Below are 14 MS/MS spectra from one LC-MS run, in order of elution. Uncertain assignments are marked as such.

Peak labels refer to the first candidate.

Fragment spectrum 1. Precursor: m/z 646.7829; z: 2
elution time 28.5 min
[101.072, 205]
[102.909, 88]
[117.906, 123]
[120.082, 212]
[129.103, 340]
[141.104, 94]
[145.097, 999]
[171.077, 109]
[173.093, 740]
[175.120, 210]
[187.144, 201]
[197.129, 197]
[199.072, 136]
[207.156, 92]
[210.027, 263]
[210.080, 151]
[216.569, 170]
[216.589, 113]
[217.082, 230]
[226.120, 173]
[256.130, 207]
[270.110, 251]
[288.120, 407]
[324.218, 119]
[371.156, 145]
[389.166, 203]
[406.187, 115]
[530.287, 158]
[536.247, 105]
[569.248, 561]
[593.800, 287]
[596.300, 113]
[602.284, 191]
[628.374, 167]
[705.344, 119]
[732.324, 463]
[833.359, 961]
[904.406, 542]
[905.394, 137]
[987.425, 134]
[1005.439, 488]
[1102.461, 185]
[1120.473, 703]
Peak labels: 175.120 y1+, 406.187 y3+, 569.248 y4+, 732.324 y5+, 833.359 y6+, 904.406 y7+, 1005.439 y8+, 1120.473 y9+, 173.093 b2+, 288.120 b3+, 389.166 b4+, 987.425 y8-H2O+, 1102.461 y9-H2O+, 270.110 b3-H2O+, 371.156 b4-H2O+, 145.097 a2+, 199.072 int. DT-H2O, 217.082 int. DT
Rank 1: TADTATYYC[Carbamidomethyl]AR - very strong
Modifications: carbamidomethylation on C9; Calculated monoisotopic mass: 1291.5503 Da; Precursor error: +0.7 ppm

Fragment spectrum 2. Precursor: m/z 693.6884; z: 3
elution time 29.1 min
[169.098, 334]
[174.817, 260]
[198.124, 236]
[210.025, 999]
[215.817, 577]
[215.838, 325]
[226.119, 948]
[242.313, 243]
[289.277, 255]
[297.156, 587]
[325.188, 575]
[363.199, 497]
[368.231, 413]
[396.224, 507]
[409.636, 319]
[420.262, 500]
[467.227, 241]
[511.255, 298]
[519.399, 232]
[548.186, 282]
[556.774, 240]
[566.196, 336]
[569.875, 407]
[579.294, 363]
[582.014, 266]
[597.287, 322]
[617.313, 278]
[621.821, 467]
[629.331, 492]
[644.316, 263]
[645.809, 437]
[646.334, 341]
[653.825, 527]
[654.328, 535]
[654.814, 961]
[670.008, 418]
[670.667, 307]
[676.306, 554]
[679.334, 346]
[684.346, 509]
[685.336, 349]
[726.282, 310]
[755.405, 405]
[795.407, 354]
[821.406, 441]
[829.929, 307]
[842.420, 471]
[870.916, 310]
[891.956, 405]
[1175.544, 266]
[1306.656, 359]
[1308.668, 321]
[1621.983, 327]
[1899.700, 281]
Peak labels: 556.774 y9++, 1306.656 y11+, 653.825 y11++, 842.420 y14++, 891.956 y15++, 670.008 y17+++, 169.098 b2+, 297.156 b3+, 396.224 b4+, 755.405 b7-H2O+, 368.231 a4+, 654.328 y11++ isotope
Rank 1: APQVYTIPPPKEQM[Oxidation]AKDK with a sodium ion in place of a proton (+21.982 Da) (unlocalised) - weak

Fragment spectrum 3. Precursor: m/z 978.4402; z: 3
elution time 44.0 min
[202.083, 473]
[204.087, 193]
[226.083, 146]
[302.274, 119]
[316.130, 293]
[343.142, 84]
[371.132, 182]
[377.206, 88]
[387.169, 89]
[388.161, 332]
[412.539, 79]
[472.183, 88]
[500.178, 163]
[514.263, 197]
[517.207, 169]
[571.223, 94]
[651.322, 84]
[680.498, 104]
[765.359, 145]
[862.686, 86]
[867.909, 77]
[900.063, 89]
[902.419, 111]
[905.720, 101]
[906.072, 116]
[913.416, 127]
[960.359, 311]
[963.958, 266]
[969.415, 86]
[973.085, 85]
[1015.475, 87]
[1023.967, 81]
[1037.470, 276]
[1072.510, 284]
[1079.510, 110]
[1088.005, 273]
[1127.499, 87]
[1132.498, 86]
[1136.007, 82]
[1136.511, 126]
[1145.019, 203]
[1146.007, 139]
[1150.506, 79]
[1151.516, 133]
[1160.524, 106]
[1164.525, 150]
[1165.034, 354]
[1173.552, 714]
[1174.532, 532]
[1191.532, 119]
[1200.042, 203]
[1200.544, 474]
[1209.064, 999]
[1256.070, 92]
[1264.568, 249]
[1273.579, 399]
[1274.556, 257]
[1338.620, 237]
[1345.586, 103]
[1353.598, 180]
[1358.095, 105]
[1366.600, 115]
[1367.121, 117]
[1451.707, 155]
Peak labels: 377.206 y3+, 514.263 y4+, 651.322 y5+, 765.359 y6+, 902.419 y7+, 1072.510 y9+, 1338.620 y11+, 1451.707 y12+, 913.416 y15++, 963.958 y16++, 1037.470 y17++, 1088.005 y18++, 1145.019 y19++, 1173.552 y20++, 1209.064 y21++, 1273.579 y22++, 1366.600 y23++, 202.083 b2+, 388.161 b3+, 517.207 b4+, 1079.510 y18-NH3++, 1136.007 y19-H2O++, 1136.511 y19-NH3++, 1164.525 y20-H2O++, 1165.034 y20-NH3++, 1200.042 y21-H2O++, 1200.544 y21-NH3++, 1264.568 y22-H2O++, 1358.095 y23-NH3++, 371.132 b3-NH3+, 500.178 b4-NH3+, 571.223 b5-NH3+, 316.130 int. WE
Rank 1: SNWEAGNTFTC[Carbamidomethyl]S[Formyl]VLHEGLHNHHTEK - moderate; SNWEAGNTFT[Formyl]C[Carbamidomethyl]SVLHEGLHNHHTEK - very weak

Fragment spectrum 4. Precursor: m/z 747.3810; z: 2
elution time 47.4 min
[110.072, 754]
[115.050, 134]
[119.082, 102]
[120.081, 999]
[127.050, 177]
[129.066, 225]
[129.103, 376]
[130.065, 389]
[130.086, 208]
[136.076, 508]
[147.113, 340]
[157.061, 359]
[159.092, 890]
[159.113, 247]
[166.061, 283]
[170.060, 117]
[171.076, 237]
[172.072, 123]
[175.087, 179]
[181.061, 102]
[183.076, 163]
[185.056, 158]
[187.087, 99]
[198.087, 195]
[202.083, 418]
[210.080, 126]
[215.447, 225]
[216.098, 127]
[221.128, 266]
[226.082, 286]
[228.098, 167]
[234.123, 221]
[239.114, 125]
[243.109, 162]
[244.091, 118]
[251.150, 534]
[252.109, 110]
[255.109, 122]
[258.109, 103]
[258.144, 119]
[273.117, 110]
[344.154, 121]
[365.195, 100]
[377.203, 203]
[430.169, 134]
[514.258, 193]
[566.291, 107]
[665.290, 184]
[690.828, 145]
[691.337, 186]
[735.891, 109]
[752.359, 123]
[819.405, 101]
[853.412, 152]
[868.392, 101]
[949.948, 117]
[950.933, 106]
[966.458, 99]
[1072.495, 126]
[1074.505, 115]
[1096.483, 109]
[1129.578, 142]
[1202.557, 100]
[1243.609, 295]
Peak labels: 147.113 y1+, 566.291 y4+, 752.359 y5+, 853.412 y6+, 1129.578 y8+, 1243.609 y9+, 690.828 y10++, 251.150 b2+, 365.195 b3+, 129.103 y1-H2O+, 130.086 y1-NH3+, 258.144 y2-NH3+, 1074.505 b8-NH3+, 1202.557 b9-NH3+, 110.072 imm H, 136.076 imm Y, 159.092 imm W
Rank 1: IHNYLTWYQQK - very strong
Modifications: none; Calculated monoisotopic mass: 1492.7463 Da; Precursor error: +0.8 ppm

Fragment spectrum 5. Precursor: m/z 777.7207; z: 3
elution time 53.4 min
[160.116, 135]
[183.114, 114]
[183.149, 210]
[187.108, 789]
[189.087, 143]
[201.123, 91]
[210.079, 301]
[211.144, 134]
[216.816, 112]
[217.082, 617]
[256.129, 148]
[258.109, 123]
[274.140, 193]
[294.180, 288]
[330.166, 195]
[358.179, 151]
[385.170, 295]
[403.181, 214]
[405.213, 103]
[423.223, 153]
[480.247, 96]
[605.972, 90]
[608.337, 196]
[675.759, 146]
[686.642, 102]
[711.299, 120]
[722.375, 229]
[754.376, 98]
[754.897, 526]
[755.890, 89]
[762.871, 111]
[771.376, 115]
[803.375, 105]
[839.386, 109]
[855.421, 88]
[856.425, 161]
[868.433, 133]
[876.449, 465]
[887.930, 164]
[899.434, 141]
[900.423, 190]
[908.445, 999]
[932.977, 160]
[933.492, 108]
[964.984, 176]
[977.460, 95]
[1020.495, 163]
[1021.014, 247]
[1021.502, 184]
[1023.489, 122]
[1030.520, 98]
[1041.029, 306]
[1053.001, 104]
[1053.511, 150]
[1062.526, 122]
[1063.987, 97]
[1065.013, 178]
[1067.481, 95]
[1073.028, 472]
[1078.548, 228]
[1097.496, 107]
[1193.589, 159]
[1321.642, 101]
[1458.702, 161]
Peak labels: 294.180 y2+, 423.223 y3+, 608.337 y5+, 722.375 y6+, 1193.589 y9+, 1321.642 y10+, 1458.702 y11+, 803.375 y12++, 908.445 y14++, 964.984 y15++, 1073.028 y17++, 187.108 b2+, 274.140 b3+, 403.181 b4+, 405.213 y3-H2O+, 771.376 y12-CH4SO++, 876.449 y14-CH4SO++, 899.434 y14-H2O++, 1020.495 y16-H2O++, 1041.029 y17-CH4SO++, 256.129 b3-H2O+, 385.170 b4-H2O+, 855.421 b8-H2O+, 183.149 int. LP-CO, 189.087 int. SE-CO, 211.144 int. LP, 217.082 int. SE, 330.166 int. SEL, 358.179 int. PIM[Oxidation]
Rank 1: SVSELPIM[Oxidation]HQD[Carbamidomethyl]WLNGKEFK - weak

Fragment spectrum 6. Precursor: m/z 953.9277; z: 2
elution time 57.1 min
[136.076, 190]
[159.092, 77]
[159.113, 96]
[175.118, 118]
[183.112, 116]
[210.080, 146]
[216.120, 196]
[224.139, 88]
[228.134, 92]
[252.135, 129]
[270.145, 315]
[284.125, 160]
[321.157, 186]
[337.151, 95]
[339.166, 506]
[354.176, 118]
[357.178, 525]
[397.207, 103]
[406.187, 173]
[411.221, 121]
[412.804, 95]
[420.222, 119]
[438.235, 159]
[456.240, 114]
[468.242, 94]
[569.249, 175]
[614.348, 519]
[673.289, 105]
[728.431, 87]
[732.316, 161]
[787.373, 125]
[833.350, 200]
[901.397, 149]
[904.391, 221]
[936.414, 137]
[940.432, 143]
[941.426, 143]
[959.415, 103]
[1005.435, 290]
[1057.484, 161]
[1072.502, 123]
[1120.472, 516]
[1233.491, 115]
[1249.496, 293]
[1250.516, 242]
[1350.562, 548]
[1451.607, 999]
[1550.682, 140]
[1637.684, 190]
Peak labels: 175.118 y1+, 406.187 y3+, 569.249 y4+, 732.316 y5+, 833.350 y6+, 904.391 y7+, 1005.435 y8+, 1120.472 y9+, 1249.496 y10+, 1350.562 y11+, 1451.607 y12+, 1550.682 y13+, 1637.684 y14+, 270.145 b2+, 357.178 b3+, 456.240 b4+, 787.373 b7+, 252.135 b2-H2O+, 339.166 b3-H2O+, 438.235 b4-H2O+, 1057.484 b10-NH3+, 136.076 imm Y
Rank 1: [Acetyl]-LNSVTTEDTATYYC[Carbamidomethyl]AR - strong
Modifications: acetylation on the N-terminus and carbamidomethylation on C14; Calculated monoisotopic mass: 1905.8415 Da; Precursor error: -0.3 ppm

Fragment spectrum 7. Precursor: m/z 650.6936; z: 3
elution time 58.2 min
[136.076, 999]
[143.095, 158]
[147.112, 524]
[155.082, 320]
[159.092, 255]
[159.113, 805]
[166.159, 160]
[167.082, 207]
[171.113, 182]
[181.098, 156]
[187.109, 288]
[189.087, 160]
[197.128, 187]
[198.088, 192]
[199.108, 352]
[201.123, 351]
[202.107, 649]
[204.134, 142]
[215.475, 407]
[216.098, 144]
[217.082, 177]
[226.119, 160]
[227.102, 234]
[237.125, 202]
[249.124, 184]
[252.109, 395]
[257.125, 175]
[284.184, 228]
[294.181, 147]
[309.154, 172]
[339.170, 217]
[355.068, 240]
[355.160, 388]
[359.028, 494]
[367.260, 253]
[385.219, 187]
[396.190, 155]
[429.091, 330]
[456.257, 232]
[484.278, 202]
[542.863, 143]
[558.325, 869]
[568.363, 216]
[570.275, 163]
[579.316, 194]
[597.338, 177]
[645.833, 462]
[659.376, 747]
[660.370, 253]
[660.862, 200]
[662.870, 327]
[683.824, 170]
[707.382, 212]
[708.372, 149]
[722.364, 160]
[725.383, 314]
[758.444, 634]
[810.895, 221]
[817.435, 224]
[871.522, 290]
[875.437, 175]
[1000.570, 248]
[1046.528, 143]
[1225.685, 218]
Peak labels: 147.112 y1+, 558.325 y6+, 659.376 y7+, 758.444 y8+, 871.522 y9+, 1000.570 y10+, 1225.685 y13+, 597.338 b5+, 339.170 b3-NH3+, 707.382 b6-H2O+, 708.372 b6-NH3+, 198.088 int. GAS-H2O, 216.098 int. GAS, 226.119 int. PGA, 355.160 int. PGAE
Rank 1: QVQLQQPGAELVTPGASVK - weak

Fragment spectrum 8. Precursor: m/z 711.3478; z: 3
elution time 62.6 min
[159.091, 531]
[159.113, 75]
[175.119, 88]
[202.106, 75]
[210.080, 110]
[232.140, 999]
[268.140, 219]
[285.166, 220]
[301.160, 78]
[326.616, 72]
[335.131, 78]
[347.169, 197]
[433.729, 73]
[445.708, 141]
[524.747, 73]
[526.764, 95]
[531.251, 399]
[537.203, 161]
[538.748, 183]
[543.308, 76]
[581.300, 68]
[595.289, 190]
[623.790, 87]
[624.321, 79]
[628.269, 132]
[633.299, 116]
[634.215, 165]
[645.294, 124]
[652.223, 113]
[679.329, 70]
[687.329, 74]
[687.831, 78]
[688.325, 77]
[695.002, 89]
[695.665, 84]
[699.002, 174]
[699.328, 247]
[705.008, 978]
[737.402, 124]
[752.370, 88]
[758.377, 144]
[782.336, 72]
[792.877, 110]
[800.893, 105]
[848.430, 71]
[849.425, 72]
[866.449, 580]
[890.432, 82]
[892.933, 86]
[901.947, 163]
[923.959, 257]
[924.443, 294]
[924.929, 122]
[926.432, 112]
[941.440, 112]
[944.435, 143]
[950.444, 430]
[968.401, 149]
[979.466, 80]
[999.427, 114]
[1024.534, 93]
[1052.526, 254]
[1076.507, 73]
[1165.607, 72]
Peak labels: 175.119 y1+, 232.140 y2+, 924.443 y17++, 285.166 b2+, 624.321 b6+, 737.402 b7+, 866.449 b8+, 433.729 b8++, 1052.526 b9+, 526.764 b9++, 1165.607 b10+, 688.325 b12++, 979.466 b18++, 268.140 b2-NH3+, 848.430 b8-H2O+, 849.425 b8-NH3+, 792.877 b14-H2O++, 1024.534 a9+, 159.091 imm W
Rank 1: QRPGQGLEWIGEINPSNGR with an aluminium ion in place of three protons (+23.958 Da); the site is not settled - strong

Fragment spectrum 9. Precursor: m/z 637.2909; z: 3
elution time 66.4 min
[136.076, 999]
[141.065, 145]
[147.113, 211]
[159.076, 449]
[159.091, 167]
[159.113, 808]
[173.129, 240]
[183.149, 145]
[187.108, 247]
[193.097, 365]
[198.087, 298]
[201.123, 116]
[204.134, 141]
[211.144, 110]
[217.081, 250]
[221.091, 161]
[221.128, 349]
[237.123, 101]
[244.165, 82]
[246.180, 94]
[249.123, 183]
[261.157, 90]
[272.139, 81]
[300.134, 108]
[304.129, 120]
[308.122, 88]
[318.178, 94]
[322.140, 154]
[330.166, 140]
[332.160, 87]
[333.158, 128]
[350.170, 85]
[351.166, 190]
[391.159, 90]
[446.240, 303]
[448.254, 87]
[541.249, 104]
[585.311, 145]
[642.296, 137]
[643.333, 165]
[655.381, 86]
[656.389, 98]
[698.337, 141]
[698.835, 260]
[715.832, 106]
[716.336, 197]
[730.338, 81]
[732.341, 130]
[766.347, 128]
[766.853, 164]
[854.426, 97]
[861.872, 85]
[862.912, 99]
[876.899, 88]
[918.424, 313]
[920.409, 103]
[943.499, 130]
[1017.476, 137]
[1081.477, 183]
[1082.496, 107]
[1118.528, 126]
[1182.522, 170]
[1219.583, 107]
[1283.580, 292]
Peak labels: 147.113 y1+, 246.180 y2+, 448.254 y3+, 585.311 y4+, 732.341 y5+, 918.424 y6+, 1081.477 y7+, 541.249 y7++, 1182.522 y8+, 1283.580 y9+, 642.296 y9++, 715.832 y10++, 766.347 y11++, 159.076 b2+, 854.426 y6-CH4SO+, 1219.583 y9-CH4SO+, 141.065 b2-H2O+, 198.087 b3-H2O+, 304.129 int. GYT-H2O, 308.122 int. SGY, 322.140 int. GYT, 332.160 int. TFT-H2O, 350.170 int. TFT, 136.076 imm Y, 159.091 imm W, 766.853 y11++ isotope
Rank 1: ASGYTFTTYWM[Oxidation]HW[Oxidation]VK - moderate

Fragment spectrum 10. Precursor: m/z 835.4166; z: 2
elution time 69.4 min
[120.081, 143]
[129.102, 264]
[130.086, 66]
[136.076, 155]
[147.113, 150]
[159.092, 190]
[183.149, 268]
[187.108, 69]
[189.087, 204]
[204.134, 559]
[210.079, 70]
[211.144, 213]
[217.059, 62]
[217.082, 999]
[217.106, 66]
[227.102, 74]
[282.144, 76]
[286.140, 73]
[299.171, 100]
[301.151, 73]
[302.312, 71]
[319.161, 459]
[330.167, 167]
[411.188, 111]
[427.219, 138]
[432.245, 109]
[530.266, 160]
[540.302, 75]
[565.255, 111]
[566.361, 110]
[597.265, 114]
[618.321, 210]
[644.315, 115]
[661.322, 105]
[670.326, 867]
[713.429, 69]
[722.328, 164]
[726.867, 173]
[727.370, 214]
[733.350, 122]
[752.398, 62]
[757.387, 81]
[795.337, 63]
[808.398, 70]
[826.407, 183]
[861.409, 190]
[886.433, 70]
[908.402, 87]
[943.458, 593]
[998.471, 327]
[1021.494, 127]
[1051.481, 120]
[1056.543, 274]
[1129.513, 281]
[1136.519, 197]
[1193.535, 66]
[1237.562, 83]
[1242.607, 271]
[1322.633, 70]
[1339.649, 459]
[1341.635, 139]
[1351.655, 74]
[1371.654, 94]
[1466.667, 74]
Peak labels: 530.266 y5+, 644.315 y6+, 757.387 y7+, 886.433 y8+, 943.458 y9+, 1056.543 y10+, 1242.607 y11+, 1371.654 y12+, 299.171 b3+, 727.370 b6+, 282.144 b3-NH3+, 411.188 b4-NH3+, 597.265 b5-NH3+, 826.407 prec-H2O++, 159.092 imm W
Rank 1: QGLEWIGEINPSNGR - very strong
Modifications: none; Calculated monoisotopic mass: 1668.8220 Da; Precursor error: -2.0 ppm

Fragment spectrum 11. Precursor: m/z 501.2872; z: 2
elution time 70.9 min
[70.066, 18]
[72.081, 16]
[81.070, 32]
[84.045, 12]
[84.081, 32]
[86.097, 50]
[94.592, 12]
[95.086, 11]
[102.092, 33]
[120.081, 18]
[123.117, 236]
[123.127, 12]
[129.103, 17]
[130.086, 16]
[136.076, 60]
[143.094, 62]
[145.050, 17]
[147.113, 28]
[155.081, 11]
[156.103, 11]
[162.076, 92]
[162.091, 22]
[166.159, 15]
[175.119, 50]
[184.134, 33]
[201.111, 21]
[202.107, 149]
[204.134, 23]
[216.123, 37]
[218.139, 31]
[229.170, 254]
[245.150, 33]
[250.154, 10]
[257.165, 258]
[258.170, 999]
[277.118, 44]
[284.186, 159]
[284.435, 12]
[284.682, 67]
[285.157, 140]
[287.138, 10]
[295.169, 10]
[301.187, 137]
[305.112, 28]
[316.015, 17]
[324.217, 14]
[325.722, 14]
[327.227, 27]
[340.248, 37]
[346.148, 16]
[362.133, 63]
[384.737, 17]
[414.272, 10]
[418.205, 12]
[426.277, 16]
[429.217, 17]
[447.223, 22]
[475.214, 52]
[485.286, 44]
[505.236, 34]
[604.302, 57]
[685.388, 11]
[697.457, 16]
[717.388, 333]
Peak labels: 147.113 y1+, 204.134 y2+, 301.187 y3+, 414.272 y4+, 697.457 y7+, 305.112 b2+, 362.133 b3+, 475.214 b4+, 129.103 y1-H2O+, 130.086 y1-NH3+, 162.091 a1+, 277.118 a2+, 447.223 a4+, 70.066 imm P, 84.081 imm K-NH3, 86.097 imm L/I, 136.076 imm Y
Rank 1: [Delta:H(2)C(2)]-YDGIILPGK - weak

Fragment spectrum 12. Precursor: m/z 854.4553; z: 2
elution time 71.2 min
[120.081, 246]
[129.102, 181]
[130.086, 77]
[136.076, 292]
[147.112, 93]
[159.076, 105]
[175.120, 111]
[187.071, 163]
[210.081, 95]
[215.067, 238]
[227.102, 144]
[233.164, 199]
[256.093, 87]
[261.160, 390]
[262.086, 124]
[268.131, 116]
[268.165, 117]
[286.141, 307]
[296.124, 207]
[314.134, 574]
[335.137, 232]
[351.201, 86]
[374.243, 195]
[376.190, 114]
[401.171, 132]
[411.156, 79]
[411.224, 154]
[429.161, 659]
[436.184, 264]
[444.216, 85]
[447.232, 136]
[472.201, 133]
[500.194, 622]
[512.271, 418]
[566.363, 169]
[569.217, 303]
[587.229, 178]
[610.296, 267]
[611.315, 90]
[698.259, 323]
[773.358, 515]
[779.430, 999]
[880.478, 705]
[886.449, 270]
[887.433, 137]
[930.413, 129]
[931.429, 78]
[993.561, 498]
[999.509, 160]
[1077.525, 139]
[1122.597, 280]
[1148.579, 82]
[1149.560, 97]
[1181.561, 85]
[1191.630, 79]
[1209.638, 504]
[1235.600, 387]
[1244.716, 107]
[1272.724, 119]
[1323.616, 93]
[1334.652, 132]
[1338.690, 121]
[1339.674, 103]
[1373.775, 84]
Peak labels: 335.137 y2+, 436.184 y3+, 1077.525 y9+, 1148.579 y10+, 1235.600 y11+, 261.160 b2+, 374.243 b3+, 1272.724 b12+, 1373.775 b13+, 233.164 a2+, 120.081 imm F
Rank 1: FLLVSAGDRVTITC[Carbamidomethyl]K[Formyl] - moderate; FLLVSAGDRVTIT[Formyl]C[Carbamidomethyl]K - very weak

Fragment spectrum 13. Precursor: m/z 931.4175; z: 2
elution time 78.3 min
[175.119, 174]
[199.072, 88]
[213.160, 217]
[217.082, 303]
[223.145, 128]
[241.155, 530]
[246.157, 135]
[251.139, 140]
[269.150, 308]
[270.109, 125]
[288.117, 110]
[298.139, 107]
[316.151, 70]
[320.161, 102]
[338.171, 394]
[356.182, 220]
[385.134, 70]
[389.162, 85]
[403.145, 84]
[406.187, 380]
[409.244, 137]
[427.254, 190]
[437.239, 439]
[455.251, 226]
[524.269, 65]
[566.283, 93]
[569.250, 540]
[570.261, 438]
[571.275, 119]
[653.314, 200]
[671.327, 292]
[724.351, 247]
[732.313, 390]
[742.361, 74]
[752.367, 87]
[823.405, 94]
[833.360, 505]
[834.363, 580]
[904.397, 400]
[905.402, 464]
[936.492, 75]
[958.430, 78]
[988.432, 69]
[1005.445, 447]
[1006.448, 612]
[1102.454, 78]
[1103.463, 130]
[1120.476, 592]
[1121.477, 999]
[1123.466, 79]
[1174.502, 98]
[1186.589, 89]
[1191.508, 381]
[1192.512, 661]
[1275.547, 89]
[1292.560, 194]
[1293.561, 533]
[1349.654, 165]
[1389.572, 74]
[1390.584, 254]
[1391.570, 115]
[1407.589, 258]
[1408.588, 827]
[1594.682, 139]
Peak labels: 175.119 y1+, 246.157 y2+, 406.187 y3+, 569.250 y4+, 732.313 y5+, 833.360 y6+, 904.397 y7+, 1005.445 y8+, 1120.476 y9+, 742.361 b7+, 958.430 b9+, 389.162 y3-NH3+, 1102.454 y9-H2O+, 724.351 b7-H2O+, 270.109 int. DTA-H2O, 288.117 int. DTA, 403.145 int. DDTA
Rank 1: LTSLQ[Ammonia-loss]TDDTATYYC[Carbamidomethyl]AR - moderate

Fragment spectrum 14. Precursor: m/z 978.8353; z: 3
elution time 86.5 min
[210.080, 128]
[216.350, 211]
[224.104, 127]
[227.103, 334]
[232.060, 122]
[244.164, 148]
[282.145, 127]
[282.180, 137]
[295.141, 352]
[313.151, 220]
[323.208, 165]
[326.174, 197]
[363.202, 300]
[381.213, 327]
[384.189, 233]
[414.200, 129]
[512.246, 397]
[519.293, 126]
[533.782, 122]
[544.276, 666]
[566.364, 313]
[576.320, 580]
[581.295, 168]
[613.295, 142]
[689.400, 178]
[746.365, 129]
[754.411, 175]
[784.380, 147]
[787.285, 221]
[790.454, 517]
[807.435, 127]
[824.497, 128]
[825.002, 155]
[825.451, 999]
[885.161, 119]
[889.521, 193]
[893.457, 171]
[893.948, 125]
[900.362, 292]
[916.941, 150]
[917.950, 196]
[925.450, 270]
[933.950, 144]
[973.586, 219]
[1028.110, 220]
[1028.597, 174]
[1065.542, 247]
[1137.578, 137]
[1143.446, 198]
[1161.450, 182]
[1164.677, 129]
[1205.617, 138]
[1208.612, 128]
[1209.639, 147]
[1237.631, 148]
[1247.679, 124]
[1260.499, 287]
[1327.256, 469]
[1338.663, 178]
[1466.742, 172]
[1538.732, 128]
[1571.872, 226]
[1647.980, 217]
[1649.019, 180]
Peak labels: none made
Rank 1: unassigned

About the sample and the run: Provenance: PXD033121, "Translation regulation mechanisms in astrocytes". The material is from Mus musculus. Proteins were digested with trypsin. Recorded with HCD fragmentation (instrument: Q Exactive HF).